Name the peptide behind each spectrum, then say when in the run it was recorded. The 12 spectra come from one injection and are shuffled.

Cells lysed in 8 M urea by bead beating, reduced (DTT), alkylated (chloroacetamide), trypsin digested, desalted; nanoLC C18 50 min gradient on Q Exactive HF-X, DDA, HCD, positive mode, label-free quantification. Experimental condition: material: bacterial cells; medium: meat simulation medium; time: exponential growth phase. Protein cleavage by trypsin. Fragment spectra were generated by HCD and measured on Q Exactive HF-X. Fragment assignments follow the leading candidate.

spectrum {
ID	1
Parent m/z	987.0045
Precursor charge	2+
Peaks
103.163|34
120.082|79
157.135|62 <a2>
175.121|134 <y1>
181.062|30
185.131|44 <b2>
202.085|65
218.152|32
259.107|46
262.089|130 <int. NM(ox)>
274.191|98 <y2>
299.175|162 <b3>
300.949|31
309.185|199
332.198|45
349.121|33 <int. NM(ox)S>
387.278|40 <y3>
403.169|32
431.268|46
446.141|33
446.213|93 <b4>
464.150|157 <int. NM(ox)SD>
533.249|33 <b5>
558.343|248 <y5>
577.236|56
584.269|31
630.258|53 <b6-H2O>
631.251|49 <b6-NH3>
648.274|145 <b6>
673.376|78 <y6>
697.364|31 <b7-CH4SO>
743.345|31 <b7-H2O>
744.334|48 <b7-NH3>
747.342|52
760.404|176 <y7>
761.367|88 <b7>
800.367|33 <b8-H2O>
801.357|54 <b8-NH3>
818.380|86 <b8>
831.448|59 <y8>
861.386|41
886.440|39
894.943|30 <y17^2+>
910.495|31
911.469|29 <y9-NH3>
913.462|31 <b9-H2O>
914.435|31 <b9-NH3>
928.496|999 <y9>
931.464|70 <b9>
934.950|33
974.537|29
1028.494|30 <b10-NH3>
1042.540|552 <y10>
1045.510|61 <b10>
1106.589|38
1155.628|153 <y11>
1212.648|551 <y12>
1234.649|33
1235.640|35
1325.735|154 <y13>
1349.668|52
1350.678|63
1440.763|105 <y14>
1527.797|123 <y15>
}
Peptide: AINM(ox)SDLGLNPASDGNIVR
ID confidence: near certain
Looks chimeric with: NSGYTVDGAMSQQTVVNAK (2+, m/z 985.48): b2 202.085, y2 218.152, b3 259.107, y3 332.198, y4 431.268, y9 974.537
RT (min): 47.8

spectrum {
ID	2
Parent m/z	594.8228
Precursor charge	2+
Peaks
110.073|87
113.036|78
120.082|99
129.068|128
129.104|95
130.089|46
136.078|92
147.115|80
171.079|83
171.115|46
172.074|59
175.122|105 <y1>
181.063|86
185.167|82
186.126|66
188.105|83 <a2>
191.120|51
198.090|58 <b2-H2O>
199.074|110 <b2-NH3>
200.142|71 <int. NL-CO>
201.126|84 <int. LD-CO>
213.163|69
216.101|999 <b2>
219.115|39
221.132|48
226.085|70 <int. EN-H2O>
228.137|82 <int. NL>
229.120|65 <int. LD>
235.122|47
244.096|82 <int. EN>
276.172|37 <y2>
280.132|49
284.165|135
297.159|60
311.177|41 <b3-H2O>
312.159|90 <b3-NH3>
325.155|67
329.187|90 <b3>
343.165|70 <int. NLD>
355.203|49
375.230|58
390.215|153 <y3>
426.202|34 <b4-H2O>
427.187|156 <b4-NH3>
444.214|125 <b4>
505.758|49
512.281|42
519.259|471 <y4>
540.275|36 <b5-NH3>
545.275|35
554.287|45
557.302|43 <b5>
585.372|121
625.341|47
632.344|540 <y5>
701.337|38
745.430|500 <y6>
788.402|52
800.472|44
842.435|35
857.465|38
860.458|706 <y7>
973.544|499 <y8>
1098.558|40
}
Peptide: TNLDLIENTR
ID confidence: near certain
RT (min): 44.0

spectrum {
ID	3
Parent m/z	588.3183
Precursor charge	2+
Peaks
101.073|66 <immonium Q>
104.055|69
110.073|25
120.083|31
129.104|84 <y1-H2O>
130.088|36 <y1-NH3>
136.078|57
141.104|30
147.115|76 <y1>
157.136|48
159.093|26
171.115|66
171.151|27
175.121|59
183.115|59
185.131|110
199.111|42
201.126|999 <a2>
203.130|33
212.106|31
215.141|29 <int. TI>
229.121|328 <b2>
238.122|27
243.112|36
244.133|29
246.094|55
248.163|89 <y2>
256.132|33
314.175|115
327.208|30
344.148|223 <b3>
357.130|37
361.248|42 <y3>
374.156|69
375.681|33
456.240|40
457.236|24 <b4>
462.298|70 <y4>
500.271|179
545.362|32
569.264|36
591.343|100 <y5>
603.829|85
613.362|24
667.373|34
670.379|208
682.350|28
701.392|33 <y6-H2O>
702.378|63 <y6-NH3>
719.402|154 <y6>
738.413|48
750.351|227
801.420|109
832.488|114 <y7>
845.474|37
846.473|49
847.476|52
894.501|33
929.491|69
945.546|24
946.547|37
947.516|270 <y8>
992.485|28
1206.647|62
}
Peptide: DLDLQETITK
ID confidence: near certain
RT (min): 45.9

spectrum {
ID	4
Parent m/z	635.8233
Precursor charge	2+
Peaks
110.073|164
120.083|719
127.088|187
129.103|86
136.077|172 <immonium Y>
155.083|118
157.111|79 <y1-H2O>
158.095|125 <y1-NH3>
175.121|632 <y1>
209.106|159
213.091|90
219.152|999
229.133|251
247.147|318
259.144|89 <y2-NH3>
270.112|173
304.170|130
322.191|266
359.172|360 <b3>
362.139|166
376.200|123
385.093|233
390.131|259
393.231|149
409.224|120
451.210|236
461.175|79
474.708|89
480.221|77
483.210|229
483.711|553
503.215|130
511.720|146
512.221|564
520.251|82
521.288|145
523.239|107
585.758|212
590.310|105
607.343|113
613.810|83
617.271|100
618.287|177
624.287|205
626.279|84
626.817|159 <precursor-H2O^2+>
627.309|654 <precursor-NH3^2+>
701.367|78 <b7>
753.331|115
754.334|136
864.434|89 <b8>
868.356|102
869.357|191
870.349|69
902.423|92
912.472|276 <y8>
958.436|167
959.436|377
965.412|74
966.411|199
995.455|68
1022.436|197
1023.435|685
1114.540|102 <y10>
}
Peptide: RSDGATLYMTR
ID confidence: near certain
Looks chimeric with: VFGPDETM(ox)SNR (2+, m/z 634.79): b2 247.147, b3 304.170, y3 376.200, y4 523.239, y5 624.287, y6 753.331, y7 868.356, y8 965.412, y9 1022.436
RT (min): 33.3

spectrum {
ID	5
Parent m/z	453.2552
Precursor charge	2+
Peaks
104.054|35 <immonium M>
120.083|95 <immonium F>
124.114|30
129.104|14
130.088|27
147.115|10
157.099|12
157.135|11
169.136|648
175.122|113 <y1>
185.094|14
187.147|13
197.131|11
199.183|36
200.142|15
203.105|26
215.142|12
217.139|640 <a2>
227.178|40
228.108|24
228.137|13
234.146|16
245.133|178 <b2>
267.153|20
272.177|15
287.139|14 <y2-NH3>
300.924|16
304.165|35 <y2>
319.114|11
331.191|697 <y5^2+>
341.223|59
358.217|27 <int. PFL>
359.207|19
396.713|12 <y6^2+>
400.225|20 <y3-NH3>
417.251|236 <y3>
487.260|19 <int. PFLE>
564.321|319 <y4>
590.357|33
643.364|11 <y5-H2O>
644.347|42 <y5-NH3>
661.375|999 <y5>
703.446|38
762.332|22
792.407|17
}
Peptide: LMPFLER
ID confidence: near certain
RT (min): 51.2

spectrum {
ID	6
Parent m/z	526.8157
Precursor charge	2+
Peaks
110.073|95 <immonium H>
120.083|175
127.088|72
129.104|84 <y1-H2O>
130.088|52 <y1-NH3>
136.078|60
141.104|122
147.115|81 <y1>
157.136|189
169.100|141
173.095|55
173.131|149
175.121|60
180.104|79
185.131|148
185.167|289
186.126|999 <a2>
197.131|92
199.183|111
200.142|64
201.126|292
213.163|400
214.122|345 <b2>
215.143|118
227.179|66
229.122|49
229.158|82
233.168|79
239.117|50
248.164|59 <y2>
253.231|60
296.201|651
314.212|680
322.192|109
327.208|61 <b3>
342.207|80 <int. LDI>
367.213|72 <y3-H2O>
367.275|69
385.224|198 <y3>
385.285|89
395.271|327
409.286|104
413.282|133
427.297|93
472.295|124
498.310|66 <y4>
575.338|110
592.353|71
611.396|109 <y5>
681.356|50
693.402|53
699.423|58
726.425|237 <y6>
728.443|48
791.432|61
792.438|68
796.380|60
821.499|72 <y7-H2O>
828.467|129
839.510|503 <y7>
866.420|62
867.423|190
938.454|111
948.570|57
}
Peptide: NVLDIIHTK
ID confidence: near certain
RT (min): 46.0

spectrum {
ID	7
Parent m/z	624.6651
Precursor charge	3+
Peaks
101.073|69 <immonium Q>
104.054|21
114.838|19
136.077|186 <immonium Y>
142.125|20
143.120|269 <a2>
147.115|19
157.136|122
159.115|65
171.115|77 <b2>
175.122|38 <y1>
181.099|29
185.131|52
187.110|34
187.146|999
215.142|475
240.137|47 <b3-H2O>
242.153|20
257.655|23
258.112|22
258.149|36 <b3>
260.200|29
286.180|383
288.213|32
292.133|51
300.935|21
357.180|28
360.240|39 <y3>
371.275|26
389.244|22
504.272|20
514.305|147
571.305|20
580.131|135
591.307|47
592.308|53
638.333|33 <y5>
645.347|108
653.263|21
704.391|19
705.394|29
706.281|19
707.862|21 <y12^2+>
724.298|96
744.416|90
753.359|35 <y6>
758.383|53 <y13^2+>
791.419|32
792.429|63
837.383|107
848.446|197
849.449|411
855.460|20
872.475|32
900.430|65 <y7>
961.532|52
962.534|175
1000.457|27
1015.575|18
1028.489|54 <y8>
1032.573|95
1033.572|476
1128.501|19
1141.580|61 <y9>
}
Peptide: GISVTSSVLQFDYDGKR
ID confidence: near certain
Looks chimeric with: TIAIGSISDELK (2+, m/z 623.86): y1 147.115, b2 215.142, y2 260.200, b3 286.180, y3 389.244, y4 504.272, y5 591.307, y6 704.391, y7 791.419, y8 848.446, y9 961.532, y10 1032.573
RT (min): 50.9

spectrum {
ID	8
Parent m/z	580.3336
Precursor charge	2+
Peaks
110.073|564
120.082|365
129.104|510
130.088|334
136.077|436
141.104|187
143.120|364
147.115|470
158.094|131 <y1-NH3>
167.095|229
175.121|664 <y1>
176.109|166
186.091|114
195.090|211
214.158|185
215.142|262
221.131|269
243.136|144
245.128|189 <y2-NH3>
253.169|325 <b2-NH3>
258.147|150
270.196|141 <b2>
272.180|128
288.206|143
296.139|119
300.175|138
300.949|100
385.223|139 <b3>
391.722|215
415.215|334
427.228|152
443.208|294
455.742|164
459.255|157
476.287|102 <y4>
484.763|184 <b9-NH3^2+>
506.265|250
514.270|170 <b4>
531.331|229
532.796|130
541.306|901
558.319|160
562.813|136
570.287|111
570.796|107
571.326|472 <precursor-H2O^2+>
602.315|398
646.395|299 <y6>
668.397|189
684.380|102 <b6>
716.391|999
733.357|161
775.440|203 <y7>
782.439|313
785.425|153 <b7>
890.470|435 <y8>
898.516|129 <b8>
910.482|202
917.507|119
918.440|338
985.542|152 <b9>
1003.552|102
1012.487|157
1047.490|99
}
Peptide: LRDEGITLSR
ID confidence: near certain
RT (min): 35.1

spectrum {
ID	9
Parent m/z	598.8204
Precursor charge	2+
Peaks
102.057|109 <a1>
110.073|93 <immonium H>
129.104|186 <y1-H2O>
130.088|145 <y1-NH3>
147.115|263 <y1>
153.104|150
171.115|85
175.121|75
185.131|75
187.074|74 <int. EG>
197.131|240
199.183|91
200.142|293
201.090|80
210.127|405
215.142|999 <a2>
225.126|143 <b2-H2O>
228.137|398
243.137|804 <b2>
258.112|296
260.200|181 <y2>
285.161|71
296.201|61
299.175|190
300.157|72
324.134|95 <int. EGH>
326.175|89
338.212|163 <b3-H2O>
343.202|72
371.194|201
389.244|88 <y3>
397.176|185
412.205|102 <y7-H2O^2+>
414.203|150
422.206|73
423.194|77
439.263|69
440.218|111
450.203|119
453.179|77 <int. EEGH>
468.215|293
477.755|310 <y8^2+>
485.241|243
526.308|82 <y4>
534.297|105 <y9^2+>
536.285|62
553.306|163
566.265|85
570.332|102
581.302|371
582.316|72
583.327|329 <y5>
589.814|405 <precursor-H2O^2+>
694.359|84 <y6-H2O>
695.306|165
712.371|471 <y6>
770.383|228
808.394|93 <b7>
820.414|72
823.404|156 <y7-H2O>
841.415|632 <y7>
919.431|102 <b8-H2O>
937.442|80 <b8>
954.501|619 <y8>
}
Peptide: ELLEEGHEIK
ID confidence: near certain
RT (min): 34.2

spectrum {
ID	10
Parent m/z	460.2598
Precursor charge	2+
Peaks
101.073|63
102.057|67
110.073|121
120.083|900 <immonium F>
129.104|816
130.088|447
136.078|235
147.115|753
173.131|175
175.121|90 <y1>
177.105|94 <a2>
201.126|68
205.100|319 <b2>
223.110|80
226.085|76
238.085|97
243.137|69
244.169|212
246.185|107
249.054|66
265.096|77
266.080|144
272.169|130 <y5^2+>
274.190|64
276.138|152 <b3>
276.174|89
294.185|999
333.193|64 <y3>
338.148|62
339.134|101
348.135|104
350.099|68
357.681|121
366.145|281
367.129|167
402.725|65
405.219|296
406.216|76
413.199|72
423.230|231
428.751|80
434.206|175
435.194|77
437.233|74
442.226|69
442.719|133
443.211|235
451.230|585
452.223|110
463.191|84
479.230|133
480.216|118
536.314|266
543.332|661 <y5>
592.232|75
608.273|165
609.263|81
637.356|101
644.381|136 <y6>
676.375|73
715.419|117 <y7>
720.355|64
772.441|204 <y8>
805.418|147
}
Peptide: FGATPISAR
ID confidence: near certain
RT (min): 35.6

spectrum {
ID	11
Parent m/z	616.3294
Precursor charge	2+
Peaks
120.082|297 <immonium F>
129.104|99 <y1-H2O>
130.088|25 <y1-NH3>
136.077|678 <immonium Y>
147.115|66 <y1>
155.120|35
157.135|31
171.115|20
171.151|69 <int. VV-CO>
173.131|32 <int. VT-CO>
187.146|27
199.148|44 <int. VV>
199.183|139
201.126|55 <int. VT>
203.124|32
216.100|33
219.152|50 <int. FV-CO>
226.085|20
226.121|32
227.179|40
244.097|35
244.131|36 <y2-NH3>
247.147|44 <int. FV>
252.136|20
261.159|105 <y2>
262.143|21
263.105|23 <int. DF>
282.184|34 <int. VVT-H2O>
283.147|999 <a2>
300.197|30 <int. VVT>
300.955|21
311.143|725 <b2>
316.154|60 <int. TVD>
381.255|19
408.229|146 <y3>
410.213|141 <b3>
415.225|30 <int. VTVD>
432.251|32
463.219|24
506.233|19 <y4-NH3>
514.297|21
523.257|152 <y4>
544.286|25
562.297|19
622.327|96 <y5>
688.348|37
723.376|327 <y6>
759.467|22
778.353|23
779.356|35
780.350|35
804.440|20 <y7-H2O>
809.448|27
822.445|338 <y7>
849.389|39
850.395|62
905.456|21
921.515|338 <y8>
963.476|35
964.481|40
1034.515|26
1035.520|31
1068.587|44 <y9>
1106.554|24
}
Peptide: YFVVTVDFNK
ID confidence: near certain
RT (min): 53.6

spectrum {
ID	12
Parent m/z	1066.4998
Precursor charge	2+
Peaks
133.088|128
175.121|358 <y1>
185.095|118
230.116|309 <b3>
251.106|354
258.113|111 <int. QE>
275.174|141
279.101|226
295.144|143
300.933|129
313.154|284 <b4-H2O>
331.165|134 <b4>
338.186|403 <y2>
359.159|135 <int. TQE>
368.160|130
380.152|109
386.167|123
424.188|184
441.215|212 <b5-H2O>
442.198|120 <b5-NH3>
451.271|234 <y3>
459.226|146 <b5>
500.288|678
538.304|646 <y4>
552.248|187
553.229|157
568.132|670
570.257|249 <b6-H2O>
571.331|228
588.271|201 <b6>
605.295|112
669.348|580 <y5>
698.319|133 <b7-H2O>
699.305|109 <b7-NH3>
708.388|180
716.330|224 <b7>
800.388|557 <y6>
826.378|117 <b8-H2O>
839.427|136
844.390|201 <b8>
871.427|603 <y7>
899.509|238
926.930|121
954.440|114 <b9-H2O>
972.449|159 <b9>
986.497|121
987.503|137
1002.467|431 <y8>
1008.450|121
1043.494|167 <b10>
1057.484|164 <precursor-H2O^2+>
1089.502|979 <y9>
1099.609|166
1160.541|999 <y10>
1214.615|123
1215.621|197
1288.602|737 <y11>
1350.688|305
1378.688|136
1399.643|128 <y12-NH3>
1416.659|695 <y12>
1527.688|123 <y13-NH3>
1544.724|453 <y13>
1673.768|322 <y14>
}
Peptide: AGTTQEQQQASMAMMSLYR
ID confidence: near certain
RT (min): 51.4